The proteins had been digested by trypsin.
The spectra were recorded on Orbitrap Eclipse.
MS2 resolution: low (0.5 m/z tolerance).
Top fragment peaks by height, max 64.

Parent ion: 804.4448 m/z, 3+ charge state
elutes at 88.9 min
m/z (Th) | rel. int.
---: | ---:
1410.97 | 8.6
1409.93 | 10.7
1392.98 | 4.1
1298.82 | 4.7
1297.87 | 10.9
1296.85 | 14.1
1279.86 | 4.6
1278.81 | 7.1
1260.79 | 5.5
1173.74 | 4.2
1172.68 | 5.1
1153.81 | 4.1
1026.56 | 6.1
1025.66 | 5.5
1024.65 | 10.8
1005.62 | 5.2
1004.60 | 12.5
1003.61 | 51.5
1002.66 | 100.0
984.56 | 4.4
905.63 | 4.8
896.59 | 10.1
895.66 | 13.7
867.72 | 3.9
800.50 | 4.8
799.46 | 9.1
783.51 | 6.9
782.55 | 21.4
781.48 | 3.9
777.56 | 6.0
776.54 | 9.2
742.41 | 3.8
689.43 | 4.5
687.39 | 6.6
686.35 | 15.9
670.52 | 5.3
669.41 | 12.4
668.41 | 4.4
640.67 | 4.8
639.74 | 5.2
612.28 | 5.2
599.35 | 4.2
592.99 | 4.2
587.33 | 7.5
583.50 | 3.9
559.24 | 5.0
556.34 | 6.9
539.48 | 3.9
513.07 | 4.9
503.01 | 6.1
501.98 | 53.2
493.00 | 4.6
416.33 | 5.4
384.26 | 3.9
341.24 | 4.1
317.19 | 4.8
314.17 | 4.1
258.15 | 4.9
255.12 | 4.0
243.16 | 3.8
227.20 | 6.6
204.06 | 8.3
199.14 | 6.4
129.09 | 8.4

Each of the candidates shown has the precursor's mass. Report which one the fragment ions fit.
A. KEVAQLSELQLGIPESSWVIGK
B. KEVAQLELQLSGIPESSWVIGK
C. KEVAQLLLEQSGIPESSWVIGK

Answer: C, KEVAQLLLEQSGIPESSWVIGK.

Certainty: 0.99
Annotated peaks: y1-H2O (129.09), y2 (204.06), b2 (258.15), y3 (317.19), y4 (416.33), y9++ (501.98), b9++ (513.07), b5 (556.34), b6 (669.41), b6 isotope (670.52), y6 (689.43), y7 (776.54), b7 (782.55), b7 isotope (783.51), b8 (895.66), b8 isotope (896.59), y9-H2O (984.56), y9 (1002.66), y9 isotope (1003.61), b9 (1024.65), b9 isotope (1025.66), y11 (1172.68), y11 isotope (1173.74), b12-H2O (1278.81), b12-H2O isotope (1279.86), b12 (1296.85), b12 isotope (1297.87), b13 (1409.93), b13 isotope (1410.97)